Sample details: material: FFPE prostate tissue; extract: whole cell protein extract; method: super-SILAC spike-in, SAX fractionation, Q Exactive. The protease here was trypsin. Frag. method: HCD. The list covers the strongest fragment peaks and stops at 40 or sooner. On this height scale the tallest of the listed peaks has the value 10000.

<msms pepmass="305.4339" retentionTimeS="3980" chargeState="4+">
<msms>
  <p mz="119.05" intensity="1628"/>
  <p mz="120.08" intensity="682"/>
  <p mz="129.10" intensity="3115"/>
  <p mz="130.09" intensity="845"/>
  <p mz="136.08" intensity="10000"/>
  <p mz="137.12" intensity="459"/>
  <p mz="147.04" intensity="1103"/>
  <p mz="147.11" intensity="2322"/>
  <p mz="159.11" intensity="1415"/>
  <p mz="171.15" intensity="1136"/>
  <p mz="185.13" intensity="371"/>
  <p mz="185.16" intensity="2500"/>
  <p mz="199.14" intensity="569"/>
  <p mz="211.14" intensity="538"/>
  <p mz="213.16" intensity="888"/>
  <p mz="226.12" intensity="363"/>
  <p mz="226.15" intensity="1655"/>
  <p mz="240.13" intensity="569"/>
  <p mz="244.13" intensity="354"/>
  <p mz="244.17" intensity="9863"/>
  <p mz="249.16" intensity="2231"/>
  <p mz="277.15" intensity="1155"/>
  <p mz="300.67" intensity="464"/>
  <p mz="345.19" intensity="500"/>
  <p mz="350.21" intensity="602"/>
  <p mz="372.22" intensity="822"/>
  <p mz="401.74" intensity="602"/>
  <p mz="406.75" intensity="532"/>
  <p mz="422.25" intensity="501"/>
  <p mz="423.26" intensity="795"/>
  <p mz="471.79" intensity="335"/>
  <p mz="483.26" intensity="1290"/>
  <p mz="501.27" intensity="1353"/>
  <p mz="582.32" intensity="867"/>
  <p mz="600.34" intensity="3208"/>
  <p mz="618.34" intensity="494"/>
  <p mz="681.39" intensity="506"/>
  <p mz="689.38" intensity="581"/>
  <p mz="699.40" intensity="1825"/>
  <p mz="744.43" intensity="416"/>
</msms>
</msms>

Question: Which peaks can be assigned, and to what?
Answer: {"147.11": "y1 +K", "244.17": "y2 +P", "744.43": "y6", "422.25": "y7^2 +V", "471.79": "y8^2 +V", "277.15": "b2 +YI", "129.10": "y1-18", "130.09": "y1-17", "226.15": "y2-18", "249.16": "a2", "171.15": "int VV-28", "185.16": "int IV-28", "199.14": "int VV", "213.16": "int IV", "244.13": "int KD", "372.22": "int KKD", "501.27": "int EKKD", "136.08": "imm(Y)"}

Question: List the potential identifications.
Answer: YIVVEKKDPK - 0.99